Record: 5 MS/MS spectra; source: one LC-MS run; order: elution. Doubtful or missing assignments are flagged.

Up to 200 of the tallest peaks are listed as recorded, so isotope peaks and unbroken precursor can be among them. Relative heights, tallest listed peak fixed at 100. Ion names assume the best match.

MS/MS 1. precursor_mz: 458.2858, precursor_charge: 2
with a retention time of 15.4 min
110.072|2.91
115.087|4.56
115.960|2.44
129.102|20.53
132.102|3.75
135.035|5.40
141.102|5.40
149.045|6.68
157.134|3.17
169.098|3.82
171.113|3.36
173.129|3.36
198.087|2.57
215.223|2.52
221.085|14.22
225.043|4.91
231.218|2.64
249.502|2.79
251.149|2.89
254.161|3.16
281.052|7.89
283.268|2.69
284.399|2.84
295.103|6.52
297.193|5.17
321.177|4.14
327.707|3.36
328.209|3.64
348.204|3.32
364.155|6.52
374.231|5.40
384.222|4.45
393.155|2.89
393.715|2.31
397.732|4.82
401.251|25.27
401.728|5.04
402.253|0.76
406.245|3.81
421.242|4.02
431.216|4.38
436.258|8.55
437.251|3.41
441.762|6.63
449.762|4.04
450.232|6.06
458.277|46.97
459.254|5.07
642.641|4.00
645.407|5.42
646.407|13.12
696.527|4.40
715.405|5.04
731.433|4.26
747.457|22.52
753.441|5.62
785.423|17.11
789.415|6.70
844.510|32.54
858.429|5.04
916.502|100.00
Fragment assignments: none made
Candidates, best first: unknown

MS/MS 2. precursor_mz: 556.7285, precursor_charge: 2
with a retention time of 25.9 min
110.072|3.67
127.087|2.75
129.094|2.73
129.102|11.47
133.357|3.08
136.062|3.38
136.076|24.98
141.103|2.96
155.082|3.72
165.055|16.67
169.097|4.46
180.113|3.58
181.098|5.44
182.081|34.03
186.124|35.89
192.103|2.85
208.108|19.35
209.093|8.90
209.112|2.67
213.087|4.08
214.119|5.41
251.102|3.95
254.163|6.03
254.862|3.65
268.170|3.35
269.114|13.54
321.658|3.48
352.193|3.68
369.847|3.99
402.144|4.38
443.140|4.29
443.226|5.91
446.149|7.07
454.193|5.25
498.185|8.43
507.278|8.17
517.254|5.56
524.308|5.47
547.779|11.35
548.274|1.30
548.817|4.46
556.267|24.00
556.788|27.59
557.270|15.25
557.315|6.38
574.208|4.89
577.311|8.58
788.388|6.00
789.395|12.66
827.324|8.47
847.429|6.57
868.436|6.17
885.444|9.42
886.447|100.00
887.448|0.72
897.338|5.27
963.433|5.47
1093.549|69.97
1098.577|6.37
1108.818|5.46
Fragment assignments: none made
Candidates, best first: no peptide assigned

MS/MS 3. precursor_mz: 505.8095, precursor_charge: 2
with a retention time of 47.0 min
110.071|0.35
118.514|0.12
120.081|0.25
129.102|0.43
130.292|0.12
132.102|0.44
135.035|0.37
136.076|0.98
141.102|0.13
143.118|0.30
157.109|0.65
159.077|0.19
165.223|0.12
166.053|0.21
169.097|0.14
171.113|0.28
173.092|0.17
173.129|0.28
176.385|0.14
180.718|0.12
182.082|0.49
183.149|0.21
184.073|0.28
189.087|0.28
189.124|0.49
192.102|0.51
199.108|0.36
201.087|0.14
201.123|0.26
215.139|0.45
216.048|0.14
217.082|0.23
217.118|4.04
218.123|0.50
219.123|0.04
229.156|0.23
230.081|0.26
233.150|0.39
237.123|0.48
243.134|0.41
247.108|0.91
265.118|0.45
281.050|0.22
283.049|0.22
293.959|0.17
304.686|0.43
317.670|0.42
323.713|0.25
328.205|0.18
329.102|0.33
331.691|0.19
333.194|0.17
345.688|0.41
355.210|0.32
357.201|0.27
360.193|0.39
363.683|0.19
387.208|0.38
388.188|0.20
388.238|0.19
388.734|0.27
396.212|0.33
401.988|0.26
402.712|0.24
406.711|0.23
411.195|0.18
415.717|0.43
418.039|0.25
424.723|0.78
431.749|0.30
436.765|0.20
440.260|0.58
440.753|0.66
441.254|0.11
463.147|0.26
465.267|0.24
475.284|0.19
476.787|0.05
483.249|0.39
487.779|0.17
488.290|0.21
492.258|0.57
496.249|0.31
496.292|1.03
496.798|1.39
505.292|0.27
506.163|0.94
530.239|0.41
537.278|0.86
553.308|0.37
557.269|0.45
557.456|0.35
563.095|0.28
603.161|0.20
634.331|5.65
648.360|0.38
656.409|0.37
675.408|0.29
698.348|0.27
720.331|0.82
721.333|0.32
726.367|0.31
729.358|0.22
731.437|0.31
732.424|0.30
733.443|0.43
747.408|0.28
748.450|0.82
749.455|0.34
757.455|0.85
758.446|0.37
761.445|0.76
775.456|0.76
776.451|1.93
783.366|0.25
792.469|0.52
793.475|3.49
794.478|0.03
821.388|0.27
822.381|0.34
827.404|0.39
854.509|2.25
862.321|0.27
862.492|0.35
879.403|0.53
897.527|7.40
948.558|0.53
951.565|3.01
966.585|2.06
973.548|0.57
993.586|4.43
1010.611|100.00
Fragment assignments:
132.10,y1
215.14,y2-H2O
233.15,y2
304.69,b5^2+
333.19,b6^2+
355.21,b3
431.75,b8-NH3^2+
440.26,b8^2+
496.80,precursor-H2O^2+
648.36,b6-NH3
656.41,y6
757.46,y7
761.45,b7-NH3
854.51,y8
862.49,b8-NH3
1010.61,precursor
Candidates, best first:
1) RPTPRGITL (prob. 0.60)

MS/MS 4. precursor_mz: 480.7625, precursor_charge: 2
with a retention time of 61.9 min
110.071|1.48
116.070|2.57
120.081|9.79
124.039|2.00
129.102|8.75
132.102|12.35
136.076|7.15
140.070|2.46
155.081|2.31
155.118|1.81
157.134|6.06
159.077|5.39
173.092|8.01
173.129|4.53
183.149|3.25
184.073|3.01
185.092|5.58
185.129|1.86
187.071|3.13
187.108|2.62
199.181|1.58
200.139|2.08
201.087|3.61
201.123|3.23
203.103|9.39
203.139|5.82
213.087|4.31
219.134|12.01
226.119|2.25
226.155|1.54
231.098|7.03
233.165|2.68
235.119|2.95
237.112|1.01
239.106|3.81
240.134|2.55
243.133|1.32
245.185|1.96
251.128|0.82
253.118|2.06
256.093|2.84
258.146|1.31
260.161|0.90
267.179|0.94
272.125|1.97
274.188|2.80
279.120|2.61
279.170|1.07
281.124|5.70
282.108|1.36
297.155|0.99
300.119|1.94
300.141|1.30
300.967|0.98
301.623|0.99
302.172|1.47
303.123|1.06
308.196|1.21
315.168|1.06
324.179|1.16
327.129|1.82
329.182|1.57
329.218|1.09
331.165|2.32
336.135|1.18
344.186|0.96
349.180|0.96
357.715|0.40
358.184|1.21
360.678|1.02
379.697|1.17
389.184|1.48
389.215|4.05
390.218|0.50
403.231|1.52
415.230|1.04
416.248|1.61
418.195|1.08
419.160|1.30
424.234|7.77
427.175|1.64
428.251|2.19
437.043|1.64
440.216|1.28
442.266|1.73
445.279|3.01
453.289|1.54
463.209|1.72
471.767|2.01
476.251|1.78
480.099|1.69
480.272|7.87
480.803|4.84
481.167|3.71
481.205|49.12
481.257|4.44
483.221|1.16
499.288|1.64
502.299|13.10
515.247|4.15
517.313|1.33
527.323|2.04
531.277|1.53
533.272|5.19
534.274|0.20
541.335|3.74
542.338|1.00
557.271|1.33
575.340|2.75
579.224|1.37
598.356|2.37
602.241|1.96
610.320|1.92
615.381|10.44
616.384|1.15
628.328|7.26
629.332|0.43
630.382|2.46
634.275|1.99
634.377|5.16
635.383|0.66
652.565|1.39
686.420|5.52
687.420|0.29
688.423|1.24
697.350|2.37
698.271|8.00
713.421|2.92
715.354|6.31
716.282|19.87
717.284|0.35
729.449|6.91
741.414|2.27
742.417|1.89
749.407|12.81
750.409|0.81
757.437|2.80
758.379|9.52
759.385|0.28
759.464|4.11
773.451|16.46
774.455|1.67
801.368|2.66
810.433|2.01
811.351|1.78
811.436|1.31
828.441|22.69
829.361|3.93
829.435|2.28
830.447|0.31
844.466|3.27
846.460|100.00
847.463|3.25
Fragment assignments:
120.08,immonium F
132.10,y1
185.13,y2-H2O
203.14,y2
240.13,b2-H2O
258.15,b2
329.18,b3
379.70,b7^2+
428.25,y4
476.25,b4
533.27,b5
534.27,b5 13C
758.38,b7
759.39,b7 13C
Candidates, best first:
1) KEAFGPQAL (prob. 0.85)
Elemental formula: C44H69N11O13

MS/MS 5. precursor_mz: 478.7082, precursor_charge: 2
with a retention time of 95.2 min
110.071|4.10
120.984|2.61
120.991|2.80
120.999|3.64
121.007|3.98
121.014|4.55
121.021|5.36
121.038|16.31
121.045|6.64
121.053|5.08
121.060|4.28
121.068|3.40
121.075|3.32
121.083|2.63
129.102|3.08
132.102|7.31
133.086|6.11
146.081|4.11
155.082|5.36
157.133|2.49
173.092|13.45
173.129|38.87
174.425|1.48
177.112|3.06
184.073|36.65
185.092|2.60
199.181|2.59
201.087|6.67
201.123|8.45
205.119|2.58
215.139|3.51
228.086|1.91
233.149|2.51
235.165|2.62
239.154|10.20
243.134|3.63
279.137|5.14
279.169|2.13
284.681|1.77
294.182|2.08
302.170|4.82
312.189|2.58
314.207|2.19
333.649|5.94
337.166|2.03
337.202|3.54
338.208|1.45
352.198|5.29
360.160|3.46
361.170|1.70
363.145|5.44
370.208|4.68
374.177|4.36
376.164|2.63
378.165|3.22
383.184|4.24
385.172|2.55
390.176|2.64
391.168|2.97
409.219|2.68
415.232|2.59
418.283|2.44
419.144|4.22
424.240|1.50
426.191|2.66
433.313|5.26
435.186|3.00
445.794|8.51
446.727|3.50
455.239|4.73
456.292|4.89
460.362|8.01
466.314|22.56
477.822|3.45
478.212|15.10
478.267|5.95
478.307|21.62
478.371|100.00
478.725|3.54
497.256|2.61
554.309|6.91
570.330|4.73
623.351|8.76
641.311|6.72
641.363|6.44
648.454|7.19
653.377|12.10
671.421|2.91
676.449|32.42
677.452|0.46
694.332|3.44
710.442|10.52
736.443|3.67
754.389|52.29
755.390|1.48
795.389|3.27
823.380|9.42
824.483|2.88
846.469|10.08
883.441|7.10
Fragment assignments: none made
Candidates, best first: no confident match

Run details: Species of origin: Homo sapiens. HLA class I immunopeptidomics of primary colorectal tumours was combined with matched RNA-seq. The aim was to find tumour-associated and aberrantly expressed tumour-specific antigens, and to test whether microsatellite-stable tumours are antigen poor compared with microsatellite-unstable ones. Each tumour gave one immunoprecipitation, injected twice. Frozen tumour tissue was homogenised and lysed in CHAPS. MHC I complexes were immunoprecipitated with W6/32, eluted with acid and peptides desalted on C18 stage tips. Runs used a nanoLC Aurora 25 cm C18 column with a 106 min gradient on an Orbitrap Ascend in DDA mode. Sample details: material: primary tumor tissue (colon); clinical group: colorectal adenocarcinoma; extract: HLA class I peptides (W6/32 immunoprecipitation). The peptides under study were measured in the absence of a protease digestion step. The instrument used was Orbitrap Ascend.